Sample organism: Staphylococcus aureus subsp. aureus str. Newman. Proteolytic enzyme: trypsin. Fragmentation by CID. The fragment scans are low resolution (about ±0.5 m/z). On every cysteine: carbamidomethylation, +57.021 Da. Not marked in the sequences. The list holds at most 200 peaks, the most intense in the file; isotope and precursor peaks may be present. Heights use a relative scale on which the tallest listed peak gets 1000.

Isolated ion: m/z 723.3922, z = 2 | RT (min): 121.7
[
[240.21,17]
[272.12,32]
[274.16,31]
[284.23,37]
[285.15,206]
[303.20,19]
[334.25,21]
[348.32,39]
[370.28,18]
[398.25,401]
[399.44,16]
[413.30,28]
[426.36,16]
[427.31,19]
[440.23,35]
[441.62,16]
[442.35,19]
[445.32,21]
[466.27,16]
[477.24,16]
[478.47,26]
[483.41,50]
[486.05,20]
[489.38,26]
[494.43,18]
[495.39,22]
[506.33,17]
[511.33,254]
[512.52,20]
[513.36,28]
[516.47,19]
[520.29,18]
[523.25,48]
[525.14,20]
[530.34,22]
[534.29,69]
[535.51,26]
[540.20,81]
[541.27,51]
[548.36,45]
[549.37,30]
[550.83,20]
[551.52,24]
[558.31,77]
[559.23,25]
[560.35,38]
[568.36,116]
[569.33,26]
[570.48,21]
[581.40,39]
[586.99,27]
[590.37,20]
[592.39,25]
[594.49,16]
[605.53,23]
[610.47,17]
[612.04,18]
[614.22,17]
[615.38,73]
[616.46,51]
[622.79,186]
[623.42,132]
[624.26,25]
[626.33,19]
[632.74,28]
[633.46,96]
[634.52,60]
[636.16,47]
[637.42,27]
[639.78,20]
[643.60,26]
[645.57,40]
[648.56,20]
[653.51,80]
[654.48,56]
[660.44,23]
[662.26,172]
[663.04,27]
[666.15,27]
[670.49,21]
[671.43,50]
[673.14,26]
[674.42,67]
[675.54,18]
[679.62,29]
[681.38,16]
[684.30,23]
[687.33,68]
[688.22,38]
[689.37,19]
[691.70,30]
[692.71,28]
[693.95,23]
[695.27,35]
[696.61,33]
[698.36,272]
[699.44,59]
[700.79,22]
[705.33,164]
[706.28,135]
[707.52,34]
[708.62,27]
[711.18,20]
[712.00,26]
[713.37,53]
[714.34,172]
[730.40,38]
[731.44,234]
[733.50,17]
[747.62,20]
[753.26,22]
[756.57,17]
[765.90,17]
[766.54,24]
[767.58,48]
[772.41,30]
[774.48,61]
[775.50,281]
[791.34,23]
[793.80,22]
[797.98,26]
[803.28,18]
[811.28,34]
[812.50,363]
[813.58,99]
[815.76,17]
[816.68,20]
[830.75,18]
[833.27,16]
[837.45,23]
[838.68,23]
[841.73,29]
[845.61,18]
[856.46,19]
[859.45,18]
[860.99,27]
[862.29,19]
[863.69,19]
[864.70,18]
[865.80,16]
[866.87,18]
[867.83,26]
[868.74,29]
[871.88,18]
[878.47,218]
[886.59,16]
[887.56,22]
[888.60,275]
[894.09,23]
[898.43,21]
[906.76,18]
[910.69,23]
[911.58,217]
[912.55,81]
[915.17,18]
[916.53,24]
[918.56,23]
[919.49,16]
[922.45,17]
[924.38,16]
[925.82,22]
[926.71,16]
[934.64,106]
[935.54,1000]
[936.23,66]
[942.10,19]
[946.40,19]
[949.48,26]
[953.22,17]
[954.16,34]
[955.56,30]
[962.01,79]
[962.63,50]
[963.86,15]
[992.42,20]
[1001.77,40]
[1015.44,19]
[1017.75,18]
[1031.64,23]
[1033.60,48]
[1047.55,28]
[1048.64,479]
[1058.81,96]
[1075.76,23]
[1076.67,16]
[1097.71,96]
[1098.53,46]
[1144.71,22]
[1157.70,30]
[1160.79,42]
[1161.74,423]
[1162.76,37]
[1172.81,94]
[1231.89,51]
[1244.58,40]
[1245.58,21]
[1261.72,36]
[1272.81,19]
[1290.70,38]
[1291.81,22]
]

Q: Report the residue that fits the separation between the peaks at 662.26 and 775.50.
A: The step is 113.24; leucine or isoleucine (L/I) has residue mass 113.08 and matches it.

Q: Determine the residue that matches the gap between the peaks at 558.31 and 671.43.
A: The gap is 113.12, which matches leucine or isoleucine (L/I), residue mass 113.08.

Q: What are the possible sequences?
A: SWNGLIINYLSR[Label:13C(6)15N(4)]
Assignment confidence: firm, 99%
Lower-ranked matches: -

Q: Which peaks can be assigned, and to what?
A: 272.12 y2 +SR[Label:13C(6)15N(4)], 548.36 y4 +YL, 662.26 y5 +N, 775.50 y6 +I, 888.60 y7 +I, 1058.81 y9 +GL, 1172.81 y10 +N, 274.16 b2 +SW, 445.32 b4 +NG, 558.31 b5 +L, 671.43 b6 +I, 1261.72 b11, 540.20 b5-H2O, 766.54 b7-H2O, 1157.70 b10-NH3, 714.34 precursor-H2O 2+, 559.23 b5 isotope

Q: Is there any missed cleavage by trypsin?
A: The peptide contains none.

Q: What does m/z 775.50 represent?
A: Assignment for m/z 775.50: y6, i.e. the last 6 residues (INYLSR), charge 1+.

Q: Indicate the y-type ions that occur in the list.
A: y2, y4, y5, y6, y7, y9 and y10.

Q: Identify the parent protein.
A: HTH hxlR-type domain-containing protein (NWMN_2027, A0A0H3K9R2), residues 18 to 29.